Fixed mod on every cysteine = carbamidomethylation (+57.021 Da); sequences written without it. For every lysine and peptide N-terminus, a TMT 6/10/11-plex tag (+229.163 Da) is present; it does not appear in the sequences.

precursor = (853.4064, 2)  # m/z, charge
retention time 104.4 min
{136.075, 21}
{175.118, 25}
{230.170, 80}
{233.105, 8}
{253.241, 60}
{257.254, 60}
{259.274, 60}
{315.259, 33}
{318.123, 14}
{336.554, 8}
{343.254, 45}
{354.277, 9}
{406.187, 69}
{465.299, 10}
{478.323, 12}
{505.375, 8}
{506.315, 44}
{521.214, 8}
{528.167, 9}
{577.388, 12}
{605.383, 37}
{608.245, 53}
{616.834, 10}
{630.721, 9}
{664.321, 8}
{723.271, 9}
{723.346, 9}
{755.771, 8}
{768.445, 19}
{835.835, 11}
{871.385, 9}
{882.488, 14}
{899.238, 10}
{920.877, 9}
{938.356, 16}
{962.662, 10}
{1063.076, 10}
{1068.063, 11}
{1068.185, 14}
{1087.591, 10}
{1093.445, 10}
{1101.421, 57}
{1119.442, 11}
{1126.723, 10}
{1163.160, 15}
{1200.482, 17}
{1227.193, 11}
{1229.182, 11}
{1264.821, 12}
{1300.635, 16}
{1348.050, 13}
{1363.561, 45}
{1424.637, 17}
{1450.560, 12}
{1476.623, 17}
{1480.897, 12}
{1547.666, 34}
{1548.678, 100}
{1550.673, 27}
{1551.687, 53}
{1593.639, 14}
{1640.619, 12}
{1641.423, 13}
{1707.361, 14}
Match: LYVYNTDSDACR
Conf.: very high
Formula: C70[13C]4H113N18[15N]O25S
Calculated mass: 1704.7980 Da
Explained intensity: 45%
Bonds covered: 10 of 11
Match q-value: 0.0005
Source protein: PDZ GRASP-type domain-containing protein (MGAL_10B008365, A0A8B6BRR1)
Residues: 163-174
Taxon: Mytilus galloprovincialis
Order taken from the database: A10-C11
Fragment assignments: 230.170: tag ion; 406.187: y3; 1101.421: y9; 608.245: y5; 1363.561: y11; 343.254: b1; 506.315: b2; 605.383: b3; 315.259: a1; 175.118: y1; 136.075: immonium Y; 768.445: b4; 1200.482: y10; 938.356: y8; 1300.635: b9; 882.488: b5; 318.123: y2-17; 577.388: a3; 478.323: a2; 723.271: y6; 521.214: y4

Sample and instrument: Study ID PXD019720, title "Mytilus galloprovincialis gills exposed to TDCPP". Species of origin: Mytilus galloprovincialis. Conditions of this sample: run type: fraction series; material: gills; mixed conditions: control, solvent control (acetone) and TDCPP 10 µg/L at 7 and 28 days; extract: high pH reversed-phase peptide fraction; fraction: fraction 3. The proteins had been digested by trypsin. Recorded on LTQ Orbitrap Elite.